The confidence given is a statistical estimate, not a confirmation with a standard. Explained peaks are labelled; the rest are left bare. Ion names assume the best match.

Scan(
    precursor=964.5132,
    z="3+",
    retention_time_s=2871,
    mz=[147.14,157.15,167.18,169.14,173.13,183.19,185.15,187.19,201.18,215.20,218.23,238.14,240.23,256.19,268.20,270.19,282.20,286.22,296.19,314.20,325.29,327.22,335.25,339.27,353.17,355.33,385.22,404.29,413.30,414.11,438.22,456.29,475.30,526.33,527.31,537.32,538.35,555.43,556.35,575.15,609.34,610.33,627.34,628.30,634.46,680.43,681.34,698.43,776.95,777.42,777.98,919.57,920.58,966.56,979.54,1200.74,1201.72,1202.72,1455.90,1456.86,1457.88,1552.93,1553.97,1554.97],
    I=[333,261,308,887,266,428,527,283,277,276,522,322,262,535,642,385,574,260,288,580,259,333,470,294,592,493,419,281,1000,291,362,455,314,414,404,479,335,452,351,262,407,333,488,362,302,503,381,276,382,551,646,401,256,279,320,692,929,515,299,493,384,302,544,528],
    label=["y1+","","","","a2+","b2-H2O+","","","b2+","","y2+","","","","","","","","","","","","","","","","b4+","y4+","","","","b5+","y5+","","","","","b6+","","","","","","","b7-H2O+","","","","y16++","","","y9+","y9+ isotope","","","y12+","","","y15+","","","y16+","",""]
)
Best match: VTSPAVPSEVITASPPSAPAITEDVASVAK
Conf.: good, 90%
PTMs: none; Precursor error: +0.1 ppm; Bonds covered: 12 of 29; Protein's organism: Apis mellifera; Residues the ladder does not order: V1-T2, S3-P4, P7-S14, P16-A18, P19-I21, T22-V25, S27-V28

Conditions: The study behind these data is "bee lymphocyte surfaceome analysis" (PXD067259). Sample species: Apis mellifera. Sample details: material: hemocytes; extract: cell-surface tryptic shaving peptides. Enzymatic digestion was performed using trypsin. The fragmentation method was HCD, and the measurements were made on Orbitrap Exploris 240. Fragment m/z values are accurate only to about 0.5.